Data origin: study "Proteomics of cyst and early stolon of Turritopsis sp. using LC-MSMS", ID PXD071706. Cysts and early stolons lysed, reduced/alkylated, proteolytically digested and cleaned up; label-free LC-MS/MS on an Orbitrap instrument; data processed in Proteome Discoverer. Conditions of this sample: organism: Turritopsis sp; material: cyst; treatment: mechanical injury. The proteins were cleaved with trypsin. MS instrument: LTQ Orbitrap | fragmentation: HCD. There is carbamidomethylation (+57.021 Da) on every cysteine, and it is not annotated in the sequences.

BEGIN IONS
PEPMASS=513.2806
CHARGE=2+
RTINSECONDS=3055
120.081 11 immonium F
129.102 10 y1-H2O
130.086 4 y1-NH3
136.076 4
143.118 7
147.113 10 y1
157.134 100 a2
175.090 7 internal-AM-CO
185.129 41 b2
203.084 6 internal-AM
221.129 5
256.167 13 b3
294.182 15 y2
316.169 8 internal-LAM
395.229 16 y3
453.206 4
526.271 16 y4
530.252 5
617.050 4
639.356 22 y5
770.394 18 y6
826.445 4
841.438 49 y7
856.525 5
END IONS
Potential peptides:
  ALAMLMTFK | 99%
Chemical formula: C47H80N10O11S2
Monoisotopic mass: 1024.5449 Da
Matched intensity: 90%
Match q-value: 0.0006
Precursor neutral mass: 1024.547 Da
Residues whose order the peaks leave open: A1-L2